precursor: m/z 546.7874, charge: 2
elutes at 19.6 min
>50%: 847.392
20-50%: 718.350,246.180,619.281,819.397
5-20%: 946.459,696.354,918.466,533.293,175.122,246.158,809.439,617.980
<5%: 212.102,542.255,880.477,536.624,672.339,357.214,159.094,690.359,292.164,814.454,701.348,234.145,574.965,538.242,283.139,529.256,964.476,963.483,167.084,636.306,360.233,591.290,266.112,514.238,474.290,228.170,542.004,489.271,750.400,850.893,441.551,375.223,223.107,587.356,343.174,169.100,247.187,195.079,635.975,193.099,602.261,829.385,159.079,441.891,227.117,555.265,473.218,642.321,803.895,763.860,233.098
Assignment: (+42.01)-GSRFEVEVK - 99%
Elemental formula: C48H77N13O16
Monoisotopic mass: 1091.5611 Da
Error: -0.8 ppm
Matched intensity: 61%
Backbone bonds with an ion: 5 of 8
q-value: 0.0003
Observed mass: 1091.560 Da
Stretches of unproven order: G1-R3, F4-E5
Labelled peaks: 228.17: y2-H2O; 246.18: y2; 343.17: b3; 357.21: y3-H2O; 375.22: y3; 473.22: b4-NH3; 474.29: y4; 591.29: a5; 602.26: b5-NH3; 619.28: b5; 690.36: a6; 718.35: b6; 750.40: y6; 819.40: a7; 829.39: b7-H2O; 847.39: b7; 918.47: a8; 946.46: b8

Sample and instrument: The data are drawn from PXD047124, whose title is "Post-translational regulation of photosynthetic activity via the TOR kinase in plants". The sample originates from Nicotiana benthamiana. Sample conditions: material: leaf; treatment: vehicle (DMSO). Protein cleavage by trypsin. Instrument: Q Exactive (fragmentation by HCD).